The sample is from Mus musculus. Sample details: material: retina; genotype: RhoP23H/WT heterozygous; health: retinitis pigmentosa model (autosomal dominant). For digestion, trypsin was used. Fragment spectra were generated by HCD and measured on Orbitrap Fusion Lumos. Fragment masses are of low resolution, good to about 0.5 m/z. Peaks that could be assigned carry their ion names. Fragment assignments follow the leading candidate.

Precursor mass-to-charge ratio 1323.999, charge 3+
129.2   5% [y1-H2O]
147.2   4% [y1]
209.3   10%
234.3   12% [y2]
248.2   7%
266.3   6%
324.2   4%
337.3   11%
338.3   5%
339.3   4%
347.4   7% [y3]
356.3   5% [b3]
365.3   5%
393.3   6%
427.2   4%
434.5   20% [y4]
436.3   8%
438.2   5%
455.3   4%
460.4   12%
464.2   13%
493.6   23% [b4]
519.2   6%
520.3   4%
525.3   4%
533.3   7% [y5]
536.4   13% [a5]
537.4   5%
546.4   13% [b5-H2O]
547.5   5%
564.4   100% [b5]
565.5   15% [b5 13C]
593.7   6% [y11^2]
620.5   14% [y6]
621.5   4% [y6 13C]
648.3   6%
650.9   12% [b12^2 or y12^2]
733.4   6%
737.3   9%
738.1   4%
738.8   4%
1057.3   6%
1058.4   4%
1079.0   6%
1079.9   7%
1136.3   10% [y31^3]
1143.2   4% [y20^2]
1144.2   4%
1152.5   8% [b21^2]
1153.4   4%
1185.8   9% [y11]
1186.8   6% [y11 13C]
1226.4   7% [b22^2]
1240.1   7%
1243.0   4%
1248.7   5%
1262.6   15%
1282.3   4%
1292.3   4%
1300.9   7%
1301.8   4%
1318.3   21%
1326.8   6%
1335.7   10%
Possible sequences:
1. KVQHAPPEMGPQPSAEASWQFFMSDKPLNLSVSLSK via the M+1 peak (moderate, 80%)
2. KVQHAPPEMGPQPSAEASWQFFMSDKPLN[Deamidated]LSVSLSK (very low, 5%)
Taxon: Mus musculus | Observed mass: 3968.975 Da (M+1 peak)